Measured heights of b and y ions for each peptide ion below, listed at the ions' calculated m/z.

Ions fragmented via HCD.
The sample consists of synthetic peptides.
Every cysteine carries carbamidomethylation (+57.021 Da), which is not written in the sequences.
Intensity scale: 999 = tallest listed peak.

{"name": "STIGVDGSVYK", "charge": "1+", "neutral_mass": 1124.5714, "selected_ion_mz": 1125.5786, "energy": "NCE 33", "peaks": [[147.113, 100, "y1"], [189.087, 67, "b2"], [302.171, 34, "b3"], [310.176, 514, "y2"], [359.193, 400, "b4"], [409.245, 235, "y3"], [458.261, 178, "b5"], [496.277, 210, "y4"], [553.298, 999, "y5"], [573.288, 97, "b6"], [630.309, 67, "b7"], [668.325, 556, "y6"], [717.341, 154, "b8"], [767.393, 116, "y7"], [816.410, 68, "b9"], [824.415, 407, "y8"], [937.499, 244, "y9"], [979.473, 44, "b10"], [1038.547, 40, "y10"]]}

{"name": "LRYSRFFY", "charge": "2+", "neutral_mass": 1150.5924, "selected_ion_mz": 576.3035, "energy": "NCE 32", "peaks": [[182.081, 461, "y1"], [270.192, 143, "b2"], [329.150, 269, "y2"], [338.698, 430, "b5++"], [412.232, 144, "b6++"], [433.256, 20, "b3"], [485.767, 247, "b7++"], [519.761, 140, "y7++"], [632.319, 35, "y4"], [676.389, 34, "b5"], [719.351, 284, "y5"], [882.414, 999, "y6"], [970.526, 29, "b7"]]}

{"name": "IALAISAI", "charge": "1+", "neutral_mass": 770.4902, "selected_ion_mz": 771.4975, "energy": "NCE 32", "peaks": [[132.102, 30, "y1"], [185.128, 501, "b2"], [203.139, 77, "y2"], [290.171, 69, "y3"], [298.213, 999, "b3"], [369.250, 995, "b4"], [403.255, 33, "y4"], [474.292, 6, "y5"], [482.334, 47, "b5"], [569.366, 14, "b6"], [587.376, 5, "y6"], [640.403, 9, "b7"]]}

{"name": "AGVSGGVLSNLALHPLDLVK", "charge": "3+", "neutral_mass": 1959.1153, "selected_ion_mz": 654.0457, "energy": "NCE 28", "peaks": [[129.066, 28, "b2"], [147.113, 59, "y1"], [228.134, 199, "b3"], [246.181, 21, "y2"], [315.166, 154, "b4"], [359.265, 54, "y3"], [372.188, 41, "b5"], [411.248, 18, "y7++"], [429.209, 43, "b6"], [474.292, 19, "y4"], [503.308, 12, "y9++"], [528.278, 51, "b7"], [559.850, 17, "y10++"], [616.872, 47, "y11++"], [641.362, 29, "b8"], [660.388, 234, "y12++"], [684.429, 173, "y6"], [716.930, 469, "y13++"], [728.394, 19, "b9"], [766.464, 98, "y14++"], [794.975, 256, "y15++"], [801.436, 10, "b17++"], [821.488, 122, "y7"], [823.485, 554, "y16++"], [867.001, 999, "y17++"], [916.536, 22, "y18++"], [934.572, 62, "y8"], [945.046, 19, "y19++"], [1005.609, 80, "y9"], [1118.693, 21, "y10"], [1232.736, 23, "y11"], [1319.768, 32, "y12"], [1432.852, 9, "y13"]]}

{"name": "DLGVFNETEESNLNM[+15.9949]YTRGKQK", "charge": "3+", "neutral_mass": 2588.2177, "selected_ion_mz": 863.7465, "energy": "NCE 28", "peaks": [[147.113, 25, "y1"], [229.118, 310, "b2"], [275.171, 40, "y2"], [286.140, 841, "b3"], [385.208, 196, "b4"], [460.288, 32, "y4"], [532.277, 33, "b5"], [571.293, 19, "y9++"], [627.835, 26, "y10++"], [684.856, 34, "y11++"], [728.372, 75, "y12++"], [775.362, 22, "b7"], [792.894, 75, "y13++"], [857.415, 173, "y14++"], [880.500, 29, "y7"], [907.939, 373, "y15++"], [972.460, 190, "y16++"], [1029.481, 441, "y17++"], [1103.016, 999, "y18++"], [1141.578, 41, "y9"], [1152.550, 59, "y19++"], [1181.061, 279, "y20++"]]}

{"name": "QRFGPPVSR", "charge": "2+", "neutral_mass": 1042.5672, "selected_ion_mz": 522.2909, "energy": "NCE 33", "peaks": [[175.119, 999, "y1"], [262.151, 108, "y2"], [278.166, 108, "y5++"], [285.167, 174, "b2"], [293.658, 137, "b5++"], [342.185, 167, "b6++"], [432.235, 53, "b3"], [458.262, 663, "y8++"], [489.257, 155, "b4"], [555.325, 237, "y5"], [612.346, 441, "y6"], [759.415, 736, "y7"], [782.431, 242, "b7"], [869.463, 243, "b8"]]}

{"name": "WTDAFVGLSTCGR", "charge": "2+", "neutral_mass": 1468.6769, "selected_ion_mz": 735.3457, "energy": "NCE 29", "peaks": [[175.119, 29, "y1"], [232.140, 30, "y2"], [288.134, 84, "b2"], [392.171, 29, "y3"], [403.161, 138, "b3"], [474.198, 89, "b4"], [493.219, 66, "y4"], [580.251, 240, "y5"], [621.267, 63, "b5"], [693.335, 119, "y6"], [720.335, 41, "b6"], [750.356, 999, "y7"], [777.357, 5, "b7"], [849.425, 584, "y8"], [996.493, 353, "y9"], [1067.530, 167, "y10"], [1182.557, 379, "y11"], [1283.605, 151, "y12"]]}

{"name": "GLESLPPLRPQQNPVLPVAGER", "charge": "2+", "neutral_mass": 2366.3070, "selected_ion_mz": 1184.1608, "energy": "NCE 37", "peaks": [[171.113, 413, "b2"], [175.119, 999, "y1"], [300.155, 279, "b3"], [361.183, 160, "y3"], [387.187, 290, "b4"], [432.220, 189, "y4"], [500.271, 50, "b5"], [531.289, 43, "y5"], [628.341, 818, "y6"], [715.891, 58, "b13++"], [741.425, 208, "y7"], [780.934, 83, "y14++"], [840.494, 53, "y8"], [886.002, 42, "y16++"], [934.529, 707, "y17++"], [937.547, 508, "y9"], [963.562, 252, "b9"], [991.071, 131, "y18++"], [1034.587, 592, "y19++"], [1051.589, 143, "y10"], [1179.648, 94, "y11"], [1316.732, 56, "b12"], [1404.759, 794, "y13"], [1430.775, 224, "b13"], [1626.896, 105, "b15"], [1739.980, 232, "b16"]]}

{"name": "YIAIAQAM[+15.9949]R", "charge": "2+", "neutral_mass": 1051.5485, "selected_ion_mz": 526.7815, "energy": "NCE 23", "peaks": [[175.119, 23, "y1"], [277.155, 461, "b2"], [296.647, 10, "y5++"], [322.154, 19, "y2"], [348.192, 343, "b3"], [353.189, 11, "y6++"], [388.708, 99, "y7++"], [393.191, 54, "y3"], [445.250, 28, "y8++"], [461.276, 95, "b4"], [521.250, 157, "y4"], [532.313, 29, "b5"], [592.287, 483, "y5"], [660.372, 15, "b6"], [705.371, 244, "y6"], [731.409, 8, "b7"], [776.408, 999, "y7"], [878.444, 6, "b8"], [889.492, 23, "y8"]]}

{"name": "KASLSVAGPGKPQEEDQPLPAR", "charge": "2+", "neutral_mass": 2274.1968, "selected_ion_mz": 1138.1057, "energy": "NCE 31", "peaks": [[175.119, 103, "y1"], [343.209, 203, "y3"], [400.255, 89, "b4"], [487.287, 86, "b5"], [553.346, 246, "y5"], [586.356, 253, "b6"], [657.393, 310, "b7"], [681.404, 791, "y6"], [714.414, 265, "b8"], [796.431, 146, "y7"], [809.913, 64, "y15++"], [845.431, 54, "y16++"], [894.966, 49, "y17++"], [925.474, 92, "y8"], [938.482, 118, "y18++"], [996.584, 435, "b11"], [1038.540, 118, "y20++"], [1054.516, 63, "y9"], [1074.058, 95, "y21++"], [1279.628, 999, "y11"], [1407.723, 74, "y12"], [1464.744, 58, "y13"], [1561.797, 437, "y14"], [1594.807, 274, "b16"], [1618.818, 477, "y15"], [1689.855, 352, "y16"], [1722.866, 42, "b17"]]}

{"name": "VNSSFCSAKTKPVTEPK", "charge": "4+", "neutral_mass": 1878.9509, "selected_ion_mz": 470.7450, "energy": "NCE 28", "peaks": [[147.113, 237, "y1"], [214.119, 332, "b2"], [244.166, 504, "y2"], [335.692, 224, "y6++"], [474.256, 112, "y4"], [498.266, 344, "y13+++"], [527.276, 160, "y14+++"], [556.287, 999, "y15+++"], [593.346, 225, "y11++"], [594.301, 490, "y16+++"], [670.377, 431, "y6"], [673.361, 397, "y12++"], [746.895, 387, "y13++"], [790.411, 328, "y14++"], [833.927, 89, "y15++"]]}

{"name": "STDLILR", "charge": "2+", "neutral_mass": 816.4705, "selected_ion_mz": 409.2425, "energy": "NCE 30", "peaks": [[175.119, 160, "y1"], [189.087, 180, "b2"], [257.689, 3, "y4++"], [288.203, 171, "y2"], [304.114, 100, "b3"], [315.203, 5, "y5++"], [365.727, 3, "y6++"], [401.287, 299, "y3"], [417.198, 21, "b4"], [514.371, 443, "y4"], [629.398, 999, "y5"], [730.446, 77, "y6"]]}

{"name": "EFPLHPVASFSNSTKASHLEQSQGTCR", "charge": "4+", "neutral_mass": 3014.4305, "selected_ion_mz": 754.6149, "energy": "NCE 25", "peaks": [[175.119, 94, "y1"], [277.118, 75, "b2"], [374.171, 49, "b3"], [493.219, 100, "y4"], [621.277, 82, "y5"], [624.314, 119, "b5"], [679.985, 68, "y18+++"], [684.350, 33, "b19+++"], [721.367, 66, "b6"], [727.364, 110, "b20+++"], [751.362, 999, "y13++"], [798.049, 242, "y22+++"], [799.061, 277, "b22+++"], [801.886, 46, "y14++"], [836.368, 163, "y7"], [845.402, 45, "y15++"], [881.430, 30, "y24+++"], [902.424, 73, "y16++"], [913.780, 90, "y25+++"], [965.411, 63, "y8"], [969.479, 90, "b18++"], [1019.474, 84, "y18++"], [1078.495, 46, "y9"], [1098.509, 50, "y20++"]]}